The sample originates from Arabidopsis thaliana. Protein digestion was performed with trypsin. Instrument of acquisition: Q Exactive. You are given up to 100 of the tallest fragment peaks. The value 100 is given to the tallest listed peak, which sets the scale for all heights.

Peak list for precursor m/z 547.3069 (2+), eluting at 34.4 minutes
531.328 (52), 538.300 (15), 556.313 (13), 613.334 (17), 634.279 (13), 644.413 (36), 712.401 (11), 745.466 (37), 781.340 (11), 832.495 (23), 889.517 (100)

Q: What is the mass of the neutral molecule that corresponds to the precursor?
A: 1092.599 Da = 2 × (m/z − 1.00728).

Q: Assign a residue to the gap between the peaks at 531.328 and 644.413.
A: Taking the difference yields 113.085, in agreement with leucine or isoleucine (L/I), residue mass 113.084.

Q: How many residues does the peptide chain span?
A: Length: 11 residues.

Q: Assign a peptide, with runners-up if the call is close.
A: GFGSTISGIVR
Estimated probability: 99%

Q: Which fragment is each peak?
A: y5 (531.33), precursor-18^2 (538.30), y6 (644.41), y7 (745.47), y8 (832.50), y9 (889.52)

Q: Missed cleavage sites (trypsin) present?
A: Missed cleavages: none.

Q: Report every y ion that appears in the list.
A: y5, y6, y7, y8 and y9.

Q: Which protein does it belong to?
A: Transmembrane CLPTM1 family protein (At5g23575, A0A5S9Y6K4), residues 27 to 37 (not unique: other genes encoding it, 2).